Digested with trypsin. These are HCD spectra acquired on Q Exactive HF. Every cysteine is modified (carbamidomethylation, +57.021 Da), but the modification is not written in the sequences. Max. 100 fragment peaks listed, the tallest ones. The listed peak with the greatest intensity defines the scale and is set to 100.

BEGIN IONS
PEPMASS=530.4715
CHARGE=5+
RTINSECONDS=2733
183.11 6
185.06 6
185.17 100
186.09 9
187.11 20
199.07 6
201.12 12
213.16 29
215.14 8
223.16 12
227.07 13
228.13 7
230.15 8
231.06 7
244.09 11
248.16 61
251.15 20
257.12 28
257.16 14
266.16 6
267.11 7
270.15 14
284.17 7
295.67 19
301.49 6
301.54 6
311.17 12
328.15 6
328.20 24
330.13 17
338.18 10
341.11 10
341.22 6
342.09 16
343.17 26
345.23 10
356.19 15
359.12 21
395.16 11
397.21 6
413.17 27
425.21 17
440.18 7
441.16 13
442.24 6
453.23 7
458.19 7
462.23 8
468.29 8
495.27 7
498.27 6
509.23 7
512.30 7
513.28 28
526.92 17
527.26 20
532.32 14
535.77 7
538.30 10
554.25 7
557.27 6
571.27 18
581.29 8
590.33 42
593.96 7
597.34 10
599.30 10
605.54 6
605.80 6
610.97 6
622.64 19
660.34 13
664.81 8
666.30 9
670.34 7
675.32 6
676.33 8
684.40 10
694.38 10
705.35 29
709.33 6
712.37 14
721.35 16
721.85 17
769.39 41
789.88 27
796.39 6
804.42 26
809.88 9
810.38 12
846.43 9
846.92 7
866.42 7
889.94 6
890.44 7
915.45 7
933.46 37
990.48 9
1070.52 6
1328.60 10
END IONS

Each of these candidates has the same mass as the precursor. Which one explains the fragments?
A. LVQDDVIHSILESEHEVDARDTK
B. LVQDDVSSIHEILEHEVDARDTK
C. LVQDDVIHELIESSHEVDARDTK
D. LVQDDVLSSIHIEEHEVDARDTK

D, namely LVQDDVLSSIHIEEHEVDARDTK.

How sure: confident
Identified fragments:
| m/z | ion |
|---|---|
| 183.11 | int(LS-H2O) |
| 185.17 | a2 |
| 201.12 | int(LS) |
| 213.16 | b2 |
| 223.16 | int(IH-CO) |
| 228.13 | int(VQ) |
| 230.15 | y2-H2O |
| 231.06 | int(DD) |
| 244.09 | int(QD) |
| 248.16 | y2 |
| 251.15 | int(IH) |
| 267.11 | int(EH) |
| 295.67 | y5^2 |
| 330.13 | int(DDV) |
| 338.18 | int(SIH) |
| 341.22 | b3 |
| 343.17 | int(DAR) |
| 359.12 | int(QDD) |
| 425.21 | int(SSIH) |
| 442.24 | int(VDAR) |
| 458.19 | int(VQDD) |
| 509.23 | int(HIEE) |
| 526.92 | y13^3 |
| 527.26 | y9-NH3^2 |
| 535.77 | y9^2 |
| 554.25 | b5-NH3 |
| 571.27 | b5 |
| 590.33 | y5 |
| 622.64 | y16^3 |
| 660.34 | y17^3 |
| 664.81 | y11^2 |
| 670.34 | b6 |
| 705.35 | y6 |
| 721.35 | y12^2 |
| 721.85 | y12^2+i |
| 789.88 | y13^2 |
| 804.42 | y7 |
| 846.43 | y14^2 |
| 889.94 | y15^2 |
| 890.44 | y15^2+i |
| 915.45 | y8-H2O |
| 933.46 | y8 |
| 1070.52 | y9 |
| 1328.60 | y11 |